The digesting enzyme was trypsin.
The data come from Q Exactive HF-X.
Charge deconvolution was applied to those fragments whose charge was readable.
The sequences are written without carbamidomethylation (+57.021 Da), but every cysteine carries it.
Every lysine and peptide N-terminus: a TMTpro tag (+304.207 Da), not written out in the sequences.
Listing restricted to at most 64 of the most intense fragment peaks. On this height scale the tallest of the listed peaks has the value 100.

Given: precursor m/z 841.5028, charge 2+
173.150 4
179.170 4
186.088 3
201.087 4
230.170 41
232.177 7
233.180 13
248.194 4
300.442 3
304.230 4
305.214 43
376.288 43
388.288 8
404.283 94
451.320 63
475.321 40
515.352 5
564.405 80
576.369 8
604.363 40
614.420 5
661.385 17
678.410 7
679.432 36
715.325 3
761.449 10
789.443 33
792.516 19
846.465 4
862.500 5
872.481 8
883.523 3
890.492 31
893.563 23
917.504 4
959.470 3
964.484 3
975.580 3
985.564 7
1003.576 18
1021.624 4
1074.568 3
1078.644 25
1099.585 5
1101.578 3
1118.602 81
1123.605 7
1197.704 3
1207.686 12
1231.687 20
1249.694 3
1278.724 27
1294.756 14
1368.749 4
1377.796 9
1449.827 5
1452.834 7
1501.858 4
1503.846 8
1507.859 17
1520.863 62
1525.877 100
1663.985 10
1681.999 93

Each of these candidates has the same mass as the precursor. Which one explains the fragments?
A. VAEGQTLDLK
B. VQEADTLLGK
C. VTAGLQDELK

Answer: A

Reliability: 99%
Fragment ions:
| m/z | ion |
|---|---|
| 451.320 | y1 |
| 564.405 | y2 |
| 679.432 | y3 |
| 792.516 | y4 |
| 893.563 | y5 |
| 1021.624 | y6 |
| 1078.644 | y7 |
| 1207.686 | y8 |
| 1278.724 | y9 |
| 404.283 | b1 |
| 475.321 | b2 |
| 604.363 | b3 |
| 661.385 | b4 |
| 789.443 | b5 |
| 890.492 | b6 |
| 1003.576 | b7 |
| 1118.602 | b8 |
| 1231.687 | b9 |
| 872.481 | b6-H2O |
| 985.564 | b7-H2O |
| 1101.578 | b8-NH3 |
| 376.288 | a1 |
| 576.369 | a3 |
| 761.449 | a5 |
| 862.500 | a6 |
| 975.580 | a7 |
| 1681.999 | p |
| 186.088 | int. GQ |
| 201.087 | int. AE |
| 305.214 | cleaved tag |